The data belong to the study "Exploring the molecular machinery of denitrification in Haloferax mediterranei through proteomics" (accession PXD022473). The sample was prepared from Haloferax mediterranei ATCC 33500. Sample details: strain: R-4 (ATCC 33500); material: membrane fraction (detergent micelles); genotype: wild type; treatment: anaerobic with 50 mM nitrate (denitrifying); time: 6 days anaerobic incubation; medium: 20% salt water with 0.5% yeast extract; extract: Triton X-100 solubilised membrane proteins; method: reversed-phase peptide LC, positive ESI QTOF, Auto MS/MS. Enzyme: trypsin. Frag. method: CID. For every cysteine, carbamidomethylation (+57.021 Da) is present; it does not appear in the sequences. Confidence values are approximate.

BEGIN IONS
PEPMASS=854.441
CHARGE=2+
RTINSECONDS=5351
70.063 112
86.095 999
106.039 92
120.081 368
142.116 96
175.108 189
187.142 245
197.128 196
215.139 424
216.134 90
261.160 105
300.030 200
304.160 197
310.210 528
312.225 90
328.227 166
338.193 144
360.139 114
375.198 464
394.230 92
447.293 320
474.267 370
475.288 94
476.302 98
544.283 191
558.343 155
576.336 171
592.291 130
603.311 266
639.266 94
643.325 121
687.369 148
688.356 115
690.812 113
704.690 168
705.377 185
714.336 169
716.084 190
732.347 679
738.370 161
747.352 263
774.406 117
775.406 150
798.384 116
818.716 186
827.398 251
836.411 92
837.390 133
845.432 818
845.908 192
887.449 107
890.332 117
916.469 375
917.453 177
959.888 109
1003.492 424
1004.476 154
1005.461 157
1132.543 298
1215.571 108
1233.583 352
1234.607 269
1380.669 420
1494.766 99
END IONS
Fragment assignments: {"y2": 304.160, "y3": 375.198, "y4": 474.267, "y5": 603.311, "y6": 732.347, "y7": 845.432, "y8": 916.469, "y9": 1003.492, "y10": 1132.543, "y11": 1233.583, "y12": 1380.669, "b2": 215.139, "b3": 328.227, "b4": 475.288, "b5": 576.336, "b6": 705.377, "b11": 1234.607, "y6-H2O": 714.336, "y11-H2O": 1215.571, "y13-H2O^2": 738.370, "b2-H2O": 197.128, "b3-H2O": 310.210, "b6-H2O": 687.369, "b7-H2O": 774.406, "a2": 187.142, "a4": 447.293, "internal-LF": 261.160, "Imm-L/I": 86.095, "Imm-F": 120.081}
Best match: LTLFTESAIEEVAER (confidence 99%)
Chemical formula: C75H122N18O27; Monoisotopic mass: 1706.8727 Da; Cleavages seen: 12 of 14; Taxon: Haloferax mediterranei; Measured neutral mass: 1706.867 Da